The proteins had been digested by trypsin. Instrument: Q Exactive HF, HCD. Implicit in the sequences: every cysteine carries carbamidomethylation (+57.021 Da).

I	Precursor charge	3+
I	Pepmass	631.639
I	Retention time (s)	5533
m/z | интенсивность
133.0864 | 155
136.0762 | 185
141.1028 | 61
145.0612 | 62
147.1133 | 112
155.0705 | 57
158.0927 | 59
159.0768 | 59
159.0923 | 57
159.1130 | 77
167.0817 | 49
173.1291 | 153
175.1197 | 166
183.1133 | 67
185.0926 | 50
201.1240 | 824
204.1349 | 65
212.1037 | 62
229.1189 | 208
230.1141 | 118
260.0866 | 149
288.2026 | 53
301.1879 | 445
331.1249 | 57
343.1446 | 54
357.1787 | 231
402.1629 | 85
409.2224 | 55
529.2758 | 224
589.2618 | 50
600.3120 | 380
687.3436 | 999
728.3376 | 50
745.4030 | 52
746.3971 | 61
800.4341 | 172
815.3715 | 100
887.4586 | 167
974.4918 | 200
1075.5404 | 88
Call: DIQMTQTTSSLSASLGD[Dehydrated]R
Chance of being right: 50%
Could also be: DIQMTQTTSSLSAS[Dehydrated]LGDR [40%]
Same sequence; the site is what is uncertain.
Peak identities for the first candidate: 687.3436 -> y7, 201.1240 -> a2, 600.3120 -> y6, 357.1787 -> b3, 529.2758 -> y5, 229.1189 -> b2, 974.4918 -> y10, 800.4341 -> y8, 887.4586 -> y9, 175.1197 -> y1, 230.1141 -> internal TQ, 1075.5404 -> y11, 212.1037 -> internal TQ-18, 159.0768 -> internal SA, 158.0927 -> y1-17, 589.2618 -> b5